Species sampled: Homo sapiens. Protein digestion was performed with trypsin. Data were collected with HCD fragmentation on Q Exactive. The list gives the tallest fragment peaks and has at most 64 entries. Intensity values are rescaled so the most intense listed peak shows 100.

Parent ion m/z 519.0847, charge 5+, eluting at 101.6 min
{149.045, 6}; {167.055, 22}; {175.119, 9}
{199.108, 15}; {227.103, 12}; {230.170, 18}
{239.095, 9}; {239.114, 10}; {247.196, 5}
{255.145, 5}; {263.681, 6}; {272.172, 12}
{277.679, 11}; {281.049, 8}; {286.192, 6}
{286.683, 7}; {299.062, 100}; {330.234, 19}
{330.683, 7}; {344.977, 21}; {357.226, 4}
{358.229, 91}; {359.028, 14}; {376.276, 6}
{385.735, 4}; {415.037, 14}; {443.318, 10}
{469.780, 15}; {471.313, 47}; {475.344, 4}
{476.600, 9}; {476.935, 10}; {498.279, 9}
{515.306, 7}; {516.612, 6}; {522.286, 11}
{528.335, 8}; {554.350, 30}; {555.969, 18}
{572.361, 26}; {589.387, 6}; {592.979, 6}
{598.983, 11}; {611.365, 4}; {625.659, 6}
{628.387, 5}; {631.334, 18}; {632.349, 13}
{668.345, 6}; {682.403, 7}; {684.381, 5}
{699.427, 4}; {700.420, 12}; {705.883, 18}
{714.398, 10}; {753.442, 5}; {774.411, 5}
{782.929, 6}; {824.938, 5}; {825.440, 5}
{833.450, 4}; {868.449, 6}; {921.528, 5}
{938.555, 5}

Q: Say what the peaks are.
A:
- 175.119: y1+
- 272.172: y2+
- 515.306: y4+
- 628.387: y5+
- 699.427: y6+
- 385.735: y7++
- 938.555: y9+
- 469.780: y9++
- 714.398: y13++
- 476.600: y13+++
- 782.929: y14++
- 522.286: y14+++
- 833.450: y15++
- 555.969: y15+++
- 598.983: y16+++
- 631.334: y17+++
- 358.229: b1+
- 471.313: b2+
- 572.361: b3+
- 700.420: b4+
- 255.145: y2-NH3+
- 498.279: y4-NH3+
- 611.365: y5-NH3+
- 753.442: y7-NH3+
- 921.528: y9-NH3+
- 632.349: y12-NH3++
- 705.883: y13-NH3++
- 774.411: y14-NH3++
- 824.938: y15-NH3++
- 554.350: b3-H2O+
- 682.403: b4-H2O+
- 330.234: a1+
- 443.318: a2+
- 199.108: int(PE-CO)
- 227.103: int(PE)
- 239.114: int(TH)
- 357.226: int(ISR)
- 230.170: whole tag
- 476.935: y13+++ isotope
- 825.440: y15-NH3++ isotope

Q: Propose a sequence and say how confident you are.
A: {"[+229.1629]-QLTQPETHFGREPAAAISRPR": 0.99}

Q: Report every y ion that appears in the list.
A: y1, y2, y4, y5, y6, y7, y9, y13, y14, y15, y16 and y17.